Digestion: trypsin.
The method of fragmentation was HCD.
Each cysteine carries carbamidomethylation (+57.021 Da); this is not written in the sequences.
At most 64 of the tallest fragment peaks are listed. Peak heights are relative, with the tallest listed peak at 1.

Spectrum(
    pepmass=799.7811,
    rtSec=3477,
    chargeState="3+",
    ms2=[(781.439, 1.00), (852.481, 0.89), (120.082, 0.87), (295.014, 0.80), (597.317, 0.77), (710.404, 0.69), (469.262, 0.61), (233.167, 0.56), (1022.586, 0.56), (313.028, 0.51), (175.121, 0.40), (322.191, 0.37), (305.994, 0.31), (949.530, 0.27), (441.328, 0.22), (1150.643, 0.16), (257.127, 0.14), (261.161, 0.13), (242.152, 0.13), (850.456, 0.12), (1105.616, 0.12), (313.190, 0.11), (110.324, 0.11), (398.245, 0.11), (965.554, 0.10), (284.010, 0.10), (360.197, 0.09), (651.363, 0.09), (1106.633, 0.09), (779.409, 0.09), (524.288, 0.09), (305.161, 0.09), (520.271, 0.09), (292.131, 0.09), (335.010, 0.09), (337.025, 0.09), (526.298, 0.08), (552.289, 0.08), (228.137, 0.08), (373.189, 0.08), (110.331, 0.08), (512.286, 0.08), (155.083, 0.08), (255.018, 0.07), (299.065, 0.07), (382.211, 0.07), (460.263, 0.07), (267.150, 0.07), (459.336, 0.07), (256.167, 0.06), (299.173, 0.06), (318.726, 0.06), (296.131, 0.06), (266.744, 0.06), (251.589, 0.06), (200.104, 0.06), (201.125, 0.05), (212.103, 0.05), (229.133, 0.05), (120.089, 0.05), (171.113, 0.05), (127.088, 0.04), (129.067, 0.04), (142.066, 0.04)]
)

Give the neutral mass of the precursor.
With 1.00728 as the proton mass, (m/z − 1.00728) × 3 = 2396.321 Da.

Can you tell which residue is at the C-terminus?
Arginine, symbol R.

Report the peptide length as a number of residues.
Length: 25 residues.

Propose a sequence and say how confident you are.
FLSGFVAGAVVGAAGAGLAALQFFR
Probability correct: 99%

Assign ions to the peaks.
120.082 -> imm(F) | 129.067 -> internal AG | 171.113 -> internal VA | 175.121 -> y(1) | 200.104 -> internal AGA | 201.125 -> internal LS | 228.137 -> internal VAG | 233.167 -> a(2) | 242.152 -> internal LQ | 256.167 -> internal VVG | 257.127 -> internal GAAG | 261.161 -> b(2) | 292.131 -> internal SGF | 299.173 -> internal VAGA | 305.161 -> y(2)-NH3 | 313.190 -> internal ALQ | 322.191 -> y(2) | 460.263 -> internal ALQF | 469.262 -> y(3) | 524.288 -> a(5) | 552.289 -> b(5) | 597.317 -> y(4) | 651.363 -> b(6) | 710.404 -> y(5) | 779.409 -> b(8) | 781.439 -> y(6) | 850.456 -> b(9) | 852.481 -> y(7) | 949.530 -> b(10) | 965.554 -> y(8) | 1022.586 -> y(9) | 1105.616 -> b(12) | 1150.643 -> y(11)

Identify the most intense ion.
The annotation at m/z 781.439 is y(6), which stands for the last 6 residues (ALQFFR), charge 1+.

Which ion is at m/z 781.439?
The ion y(6) accounts for m/z 781.439: the last 6 residues (ALQFFR), charge 1+.

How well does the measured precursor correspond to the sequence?
Since the calculated m/z is 799.7741, the error works out to +8.7 ppm.

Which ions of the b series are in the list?
b2, b5, b6, b8, b9, b10 and b12.